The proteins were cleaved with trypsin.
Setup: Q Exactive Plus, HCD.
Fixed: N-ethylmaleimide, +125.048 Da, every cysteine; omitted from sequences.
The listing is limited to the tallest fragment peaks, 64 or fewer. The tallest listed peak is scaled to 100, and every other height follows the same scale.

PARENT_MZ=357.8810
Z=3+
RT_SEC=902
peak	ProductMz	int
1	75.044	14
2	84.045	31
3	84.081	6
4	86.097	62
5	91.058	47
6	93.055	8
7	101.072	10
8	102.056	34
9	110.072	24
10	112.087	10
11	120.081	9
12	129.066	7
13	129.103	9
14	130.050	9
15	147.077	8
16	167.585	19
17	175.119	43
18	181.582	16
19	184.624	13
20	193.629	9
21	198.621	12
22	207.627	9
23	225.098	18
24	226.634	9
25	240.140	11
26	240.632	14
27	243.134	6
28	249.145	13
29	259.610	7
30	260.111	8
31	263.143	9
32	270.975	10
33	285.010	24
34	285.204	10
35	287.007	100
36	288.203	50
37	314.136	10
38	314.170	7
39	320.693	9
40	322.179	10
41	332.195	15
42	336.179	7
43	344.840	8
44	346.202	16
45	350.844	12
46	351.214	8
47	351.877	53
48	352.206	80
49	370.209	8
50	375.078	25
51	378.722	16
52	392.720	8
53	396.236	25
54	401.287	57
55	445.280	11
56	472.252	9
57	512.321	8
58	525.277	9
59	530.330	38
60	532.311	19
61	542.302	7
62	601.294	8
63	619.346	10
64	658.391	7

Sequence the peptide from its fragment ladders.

The precursor's neutral mass is 1070.621 Da, given m/z 357.8810 and charge 3+.

y ions, from the C-terminus, starting at water plus a proton (19.018):
y1 175.119: +156.101 = R
y2 288.203: +113.084 = L/I
y3 401.287: +113.084 = L/I
y4 530.330: +129.043 = E
y5 658.391: +128.061 = Q
How far from the last y ion to MH+? 413.24 = a gap, not read here

For the b series, read from the N-terminus and start from a proton (1.007):
b2 285.204: +284.197 = a gap, perhaps K + R
b4 542.302: +257.098 = a gap, perhaps A + W, or E + Q

Joining the ladders at b 285.204 and y 658.391: 129.04 = E

Putting the steps together: <gap 284.197>EQELLR. This is not a full sequence. L = Leu or Ile.

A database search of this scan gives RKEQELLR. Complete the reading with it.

284.197 = RK (calculated 284.196)
Its calculated mass is 1070.620 Da, and the precursor gives 1070.621.

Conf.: 99%
Peak annotations:
84.045: imm. E-H2O
84.081: imm. K-NH3
86.097: imm. L/I
101.072: imm. Q
102.056: imm. E
112.087: imm. R-NH3
175.119: y1+
198.621: b3-H2O++
207.627: b3++
243.134: int(EL)
263.143: b4-NH3++
285.204: b2+
288.203: y2+
320.693: y5-H2O++
336.179: b5++
351.877: p-H2O+++
352.206: p-NH3+++
392.720: b6++
396.236: b3-H2O+
401.287: y3+
512.321: y4-H2O+
525.277: b4-NH3+
530.330: y4+
542.302: b4+
658.391: y5+